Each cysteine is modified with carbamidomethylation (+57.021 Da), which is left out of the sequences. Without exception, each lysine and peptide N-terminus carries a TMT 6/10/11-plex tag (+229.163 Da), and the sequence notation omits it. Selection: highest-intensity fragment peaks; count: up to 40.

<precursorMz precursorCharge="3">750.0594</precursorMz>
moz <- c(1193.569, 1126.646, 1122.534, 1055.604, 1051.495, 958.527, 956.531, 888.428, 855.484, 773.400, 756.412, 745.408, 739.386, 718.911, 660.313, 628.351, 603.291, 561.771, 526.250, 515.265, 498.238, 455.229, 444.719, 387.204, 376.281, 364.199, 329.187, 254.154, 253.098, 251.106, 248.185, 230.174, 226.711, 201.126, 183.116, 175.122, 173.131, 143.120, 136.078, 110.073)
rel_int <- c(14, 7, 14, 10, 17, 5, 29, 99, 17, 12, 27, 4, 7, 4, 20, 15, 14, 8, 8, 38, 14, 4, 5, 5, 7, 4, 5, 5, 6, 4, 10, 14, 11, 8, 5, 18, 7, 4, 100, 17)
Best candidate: EEDGIDYAAVTVQLPGGER
Conf.: near certain, 99%
Alternatives: none
Mods: only the fixed ones
Molecular formula: C94[13C]4H155N24[15N]O35
Theoretical neutral mass: 2247.1222 Da
Bond coverage: 13 of 18
Measured neutral mass: 2247.156 Da
Explained peaks: immonium Y = 136.078, b6+ = 888.428, y5+ = 515.265, y9+ = 956.531, y7+ = 756.412, b4+ = 660.313, y1+ = 175.122, b7+ = 1051.495, y8+ = 855.484, y6+ = 628.351, intact tag = 230.174, b8+ = 1122.534, y5-NH3+ = 498.238, b3+ = 603.291, b9+ = 1193.569, b5+ = 773.400, y10+ = 1055.604, VT internal = 201.126, VT-CO internal = 173.131, y11+ = 1126.646, y7-NH3+ = 739.386, VT-H2O internal = 183.116, TVQ internal = 329.187, a5+ = 745.408

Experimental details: The sample was sourced from Arabidopsis thaliana. Experimental condition: material: whole seedlings. Enzymatic digestion was performed using trypsin. The measurements used Q Exactive as the mass spectrometer and HCD for fragmentation.